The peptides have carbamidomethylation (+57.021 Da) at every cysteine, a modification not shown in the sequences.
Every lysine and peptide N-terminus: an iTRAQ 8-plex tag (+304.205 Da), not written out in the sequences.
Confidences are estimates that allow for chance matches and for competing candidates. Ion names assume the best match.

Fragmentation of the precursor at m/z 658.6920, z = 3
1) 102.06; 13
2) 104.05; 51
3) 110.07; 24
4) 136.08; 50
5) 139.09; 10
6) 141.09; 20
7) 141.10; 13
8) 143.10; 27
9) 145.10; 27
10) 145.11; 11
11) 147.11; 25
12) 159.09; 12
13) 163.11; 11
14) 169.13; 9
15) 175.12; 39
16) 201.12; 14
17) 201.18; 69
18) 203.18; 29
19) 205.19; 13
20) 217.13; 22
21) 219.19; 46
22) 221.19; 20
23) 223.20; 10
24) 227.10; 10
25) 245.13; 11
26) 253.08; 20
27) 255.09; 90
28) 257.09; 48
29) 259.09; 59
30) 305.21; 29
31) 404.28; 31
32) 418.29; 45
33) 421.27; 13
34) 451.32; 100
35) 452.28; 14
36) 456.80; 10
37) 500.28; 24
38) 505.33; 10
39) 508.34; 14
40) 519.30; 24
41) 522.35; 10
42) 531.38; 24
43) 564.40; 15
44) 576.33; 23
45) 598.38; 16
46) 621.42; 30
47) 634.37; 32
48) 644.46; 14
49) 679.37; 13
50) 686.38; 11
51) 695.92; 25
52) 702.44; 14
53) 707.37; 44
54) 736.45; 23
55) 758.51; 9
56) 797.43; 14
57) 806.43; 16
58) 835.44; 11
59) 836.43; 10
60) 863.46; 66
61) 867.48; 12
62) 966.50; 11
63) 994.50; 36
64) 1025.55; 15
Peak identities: 451.32 -> y1 | 863.46 -> b6 | 104.05 -> imm. M | 707.37 -> b4 | 994.50 -> b7 | 404.28 -> b1 | 621.42 -> y3 | 305.21 -> intact tag | 519.30 -> b2 | 736.45 -> y4 | 576.33 -> b3 | 806.43 -> b5 | 564.40 -> y2 | 679.37 -> a4 | 867.48 -> y5 | 966.50 -> a7
Proposed peptide: VDGMVGMLMDGLK
Probability: 99%
Modifications: only the fixed ones; Mass error: -3.4 ppm; Matched intensity: 33%; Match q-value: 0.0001; Source protein: Ectonucleotide pyrophosphatase/phosphodiesterase family member 1 (ENPP1, P22413); Residues: 396-408

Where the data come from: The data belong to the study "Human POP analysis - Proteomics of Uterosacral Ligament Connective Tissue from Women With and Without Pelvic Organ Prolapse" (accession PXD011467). Sample species: Homo sapiens. Experimental condition: material: uterosacral ligament connective tissue. Proteolysis was carried out with trypsin. Mass spectrometer used: Q Exactive.